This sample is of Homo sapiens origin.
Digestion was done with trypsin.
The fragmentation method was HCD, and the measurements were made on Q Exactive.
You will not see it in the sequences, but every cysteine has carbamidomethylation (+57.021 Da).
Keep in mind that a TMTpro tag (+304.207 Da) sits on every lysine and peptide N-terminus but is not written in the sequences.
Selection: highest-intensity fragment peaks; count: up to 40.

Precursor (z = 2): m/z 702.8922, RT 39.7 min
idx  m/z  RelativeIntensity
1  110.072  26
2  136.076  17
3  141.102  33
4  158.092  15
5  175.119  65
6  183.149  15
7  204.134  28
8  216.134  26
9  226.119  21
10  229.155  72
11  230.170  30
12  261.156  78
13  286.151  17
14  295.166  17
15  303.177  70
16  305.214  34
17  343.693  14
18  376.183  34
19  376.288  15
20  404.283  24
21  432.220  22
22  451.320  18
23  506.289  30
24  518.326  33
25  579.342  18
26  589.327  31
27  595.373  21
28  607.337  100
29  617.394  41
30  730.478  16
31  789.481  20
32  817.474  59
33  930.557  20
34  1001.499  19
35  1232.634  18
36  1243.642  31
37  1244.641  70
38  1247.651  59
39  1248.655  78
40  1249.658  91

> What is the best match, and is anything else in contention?
* VNVLNEEQR - near certain

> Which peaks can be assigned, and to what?
m/z 303.177: y2
m/z 175.119: y1
m/z 617.394: b3
m/z 305.214: whole tag
m/z 518.326: b2
m/z 404.283: b1
m/z 432.220: y3
m/z 1001.499: y8
m/z 286.151: y2-NH3
m/z 730.478: b4
m/z 158.092: y1-NH3
m/z 376.288: a1

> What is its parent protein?
Catalase (CAT, P04040), residues 448 to 456.

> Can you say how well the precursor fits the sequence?
m/z (calc) = 702.8919; error = +0.4 ppm.